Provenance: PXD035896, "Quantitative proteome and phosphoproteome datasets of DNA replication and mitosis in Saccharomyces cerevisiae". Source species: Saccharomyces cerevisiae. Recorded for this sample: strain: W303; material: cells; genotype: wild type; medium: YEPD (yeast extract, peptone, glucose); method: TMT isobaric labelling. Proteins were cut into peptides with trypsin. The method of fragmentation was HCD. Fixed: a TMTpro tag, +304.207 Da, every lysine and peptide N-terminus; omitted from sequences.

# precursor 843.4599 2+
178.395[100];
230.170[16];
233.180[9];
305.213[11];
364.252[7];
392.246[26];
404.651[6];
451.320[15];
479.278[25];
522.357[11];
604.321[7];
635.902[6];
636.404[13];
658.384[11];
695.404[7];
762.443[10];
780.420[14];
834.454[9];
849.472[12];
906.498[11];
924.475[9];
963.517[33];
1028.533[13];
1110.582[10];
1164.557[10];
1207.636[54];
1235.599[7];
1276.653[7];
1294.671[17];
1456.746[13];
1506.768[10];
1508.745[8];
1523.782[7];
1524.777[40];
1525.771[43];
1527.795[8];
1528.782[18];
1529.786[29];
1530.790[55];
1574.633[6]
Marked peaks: 451.320: y1 +K; 522.357: y2 +A; 762.443: y4 +SH[Oxidation]; 849.472: y5 +S; 906.498: y6 +G; 963.517: y7 +G; 1110.582: y8 +F; 1207.636: y9 +P; 604.321: y9++; 1294.671: y10 +S; 392.246: b1 +S; 479.278: b2 +S; 780.420: b5 +PFG; 924.475: b7 +GS; 1164.557: b9 +SH[Oxidation]; 1235.599: b10 +A; 658.384: y3-NH3; 1276.653: y10-H2O; 364.252: a1; 834.454: parent-H2O++; 305.213: cleaved tag
Assignment: SSPFGGSSH[Oxidation]AK
Probability: 75%
Measured neutral mass: 1684.905 Da